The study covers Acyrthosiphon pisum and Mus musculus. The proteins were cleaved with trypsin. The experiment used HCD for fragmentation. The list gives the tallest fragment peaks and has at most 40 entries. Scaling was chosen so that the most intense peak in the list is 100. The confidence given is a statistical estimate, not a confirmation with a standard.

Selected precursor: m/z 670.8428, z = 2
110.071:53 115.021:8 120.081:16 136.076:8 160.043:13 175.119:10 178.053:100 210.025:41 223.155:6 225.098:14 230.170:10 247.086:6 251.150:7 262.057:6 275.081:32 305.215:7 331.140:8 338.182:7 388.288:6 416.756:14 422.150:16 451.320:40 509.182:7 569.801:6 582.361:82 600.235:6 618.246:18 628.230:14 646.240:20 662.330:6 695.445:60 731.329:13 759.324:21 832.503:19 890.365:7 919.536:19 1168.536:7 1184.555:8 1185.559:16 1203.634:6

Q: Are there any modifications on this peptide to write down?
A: Yes, the following: carbamidomethylation on C2 and a TMTpro tag on K8.

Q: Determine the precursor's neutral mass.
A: From (m/z − 1.00728) × 2 we get 1339.671 Da.

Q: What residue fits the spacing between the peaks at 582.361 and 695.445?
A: They sit 113.084 apart, and that matches leucine or isoleucine (L/I) (residue mass 113.084).

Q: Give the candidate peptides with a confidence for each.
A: NC[Carbamidomethyl]FSHLMK[TMTpro] (prob. 0.99)

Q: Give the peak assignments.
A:
- 451.320: y1
- 582.361: y2
- 695.445: y3
- 832.503: y4
- 416.756: y4²⁺
- 919.536: y5
- 275.081: b2
- 422.150: b3
- 509.182: b4
- 646.240: b5
- 759.324: b6
- 890.365: b7
- 628.230: b5-H2O
- 247.086: a2
- 618.246: a5
- 731.329: a6
- 662.330: p-NH3²⁺
- 223.155: internal-HL-CO
- 225.098: internal-SH
- 251.150: internal-HL
- 338.182: internal-SHL
- 110.071: immonium H
- 120.081: immonium F
- 305.215: tag ion

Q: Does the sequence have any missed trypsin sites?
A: There are none.

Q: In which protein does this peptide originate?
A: Mannose-6-phosphate isomerase (Mpi, Q924M7, Mus musculus), residues 196 to 203.

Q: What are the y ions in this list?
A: y1, y2, y3, y4 and y5.